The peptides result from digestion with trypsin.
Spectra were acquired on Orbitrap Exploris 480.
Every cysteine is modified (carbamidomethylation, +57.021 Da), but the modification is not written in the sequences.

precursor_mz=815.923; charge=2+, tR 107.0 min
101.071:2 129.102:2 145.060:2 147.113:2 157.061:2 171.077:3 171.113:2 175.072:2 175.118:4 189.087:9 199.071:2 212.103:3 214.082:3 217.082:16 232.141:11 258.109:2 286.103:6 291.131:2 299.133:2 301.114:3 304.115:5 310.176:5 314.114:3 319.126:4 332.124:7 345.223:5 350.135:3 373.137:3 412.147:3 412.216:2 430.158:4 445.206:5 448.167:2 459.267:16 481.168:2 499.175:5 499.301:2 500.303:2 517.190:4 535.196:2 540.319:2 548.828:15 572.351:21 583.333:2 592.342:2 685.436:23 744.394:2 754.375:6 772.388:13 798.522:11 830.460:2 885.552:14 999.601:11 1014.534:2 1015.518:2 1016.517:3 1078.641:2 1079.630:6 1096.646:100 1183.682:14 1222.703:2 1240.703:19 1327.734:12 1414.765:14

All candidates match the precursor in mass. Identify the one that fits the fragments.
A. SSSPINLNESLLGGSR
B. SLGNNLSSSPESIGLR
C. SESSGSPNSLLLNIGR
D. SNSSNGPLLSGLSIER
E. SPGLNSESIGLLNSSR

Best fit: C
Ion matches (b and y): 2 for A, 2 for B, 21 for C, 1 for D and 1 for E.

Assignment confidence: 0.99
Marked peaks: SG internal (145.06) | SS-H2O internal (157.06) | IG internal (171.11) | SS internal (175.07) | y1 (175.12) | a2 (189.09) | b2-H2O (199.07) | PN internal (212.10) | b2 (217.08) | y2 (232.14) | b3-H2O (286.10) | SPN internal (299.13) | b3 (304.12) | SSGS internal (319.13) | y3 (345.22) | b4-H2O (373.14) | PNSL internal (412.22) | b5-H2O (430.16) | b5 (448.17) | y4 (459.27) | y9^2+ (500.30) | b6-H2O (517.19) | b6 (535.20) | y10-NH3^2+ (540.32) | y10^2+ (548.83) | y5 (572.35) | y11-H2O^2+ (583.33) | y11^2+ (592.34) | y6 (685.44) | y7 (798.52) | y8 (885.55) | y9 (999.60) | y10-H2O (1078.64) | y10-NH3 (1079.63) | y10 (1096.65) | y11 (1183.68) | y12 (1240.70) | y13 (1327.73) | y14 (1414.77)